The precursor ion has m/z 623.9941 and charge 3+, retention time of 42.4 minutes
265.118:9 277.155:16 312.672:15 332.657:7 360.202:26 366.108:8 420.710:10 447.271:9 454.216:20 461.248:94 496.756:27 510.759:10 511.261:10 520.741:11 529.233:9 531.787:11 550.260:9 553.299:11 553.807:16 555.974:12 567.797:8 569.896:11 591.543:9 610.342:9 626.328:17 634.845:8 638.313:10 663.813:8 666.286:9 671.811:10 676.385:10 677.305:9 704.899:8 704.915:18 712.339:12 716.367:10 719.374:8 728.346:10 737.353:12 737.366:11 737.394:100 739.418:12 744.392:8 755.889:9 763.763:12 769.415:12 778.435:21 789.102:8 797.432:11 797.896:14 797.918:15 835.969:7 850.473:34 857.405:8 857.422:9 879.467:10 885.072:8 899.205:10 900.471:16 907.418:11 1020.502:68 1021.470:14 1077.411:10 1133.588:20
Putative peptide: LYNTK(cam)DDLLLYTNAR
Match confidence: 20%
Lower-ranked matches: LYNTKDD(cam)LLLYTNAR, probability 10%; LYNTKD(cam)DLLLYTNAR, probability 10%
Observed mass: 1868.960 Da
Fragment ions (top candidate): y3 360.202; y4 461.248; y6 737.394; y7 850.473; b2 277.155; b7 907.418; b7++ 454.216; b8 1020.502; b8++ 510.759; b9 1133.588; b12++ 755.889; y6-H2O 719.374; internal YT 265.118; b8++ 13C 511.261

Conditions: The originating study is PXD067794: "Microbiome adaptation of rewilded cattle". The sample analysed here came from Bos taurus. Sample details: material: feces; setting: rewilded free-ranging herd, forest and coastal foraging; extract: microbial cell protein, in-gel tryptic digest. Protease used: trypsin. MS used: timsTOF Pro.